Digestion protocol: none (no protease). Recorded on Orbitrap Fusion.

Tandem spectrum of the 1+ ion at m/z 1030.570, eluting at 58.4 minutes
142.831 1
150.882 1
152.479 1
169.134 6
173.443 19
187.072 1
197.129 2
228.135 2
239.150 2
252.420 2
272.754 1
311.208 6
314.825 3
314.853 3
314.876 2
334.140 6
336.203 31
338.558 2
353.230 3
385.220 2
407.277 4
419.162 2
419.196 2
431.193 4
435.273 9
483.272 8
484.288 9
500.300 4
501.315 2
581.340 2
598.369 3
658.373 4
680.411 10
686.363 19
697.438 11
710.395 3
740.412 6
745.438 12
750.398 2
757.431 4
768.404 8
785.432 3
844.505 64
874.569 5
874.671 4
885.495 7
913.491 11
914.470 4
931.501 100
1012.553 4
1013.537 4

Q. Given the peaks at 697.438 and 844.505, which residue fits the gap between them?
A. The gap amounts to 147.067; the matching residue is phenylalanine (F) at residue mass 147.068.

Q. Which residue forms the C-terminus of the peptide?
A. It is valine (V).

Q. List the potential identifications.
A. GEFPVRVQV [0.99]

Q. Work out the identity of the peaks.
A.
  501.315 y4+
  697.438 y6+
  844.505 y7+
  187.072 b2+
  334.140 b3+
  431.193 b4+
  686.363 b6+
  785.432 b7+
  913.491 b8+
  228.135 y2-H2O+
  484.288 y4-NH3+
  680.411 y6-NH3+
  768.404 b7-NH3+
  757.431 a7+
  885.495 a8+
  1012.553 parent-H2O+
  1013.537 parent-NH3+
  353.230 internal PVR
  500.300 internal FPVR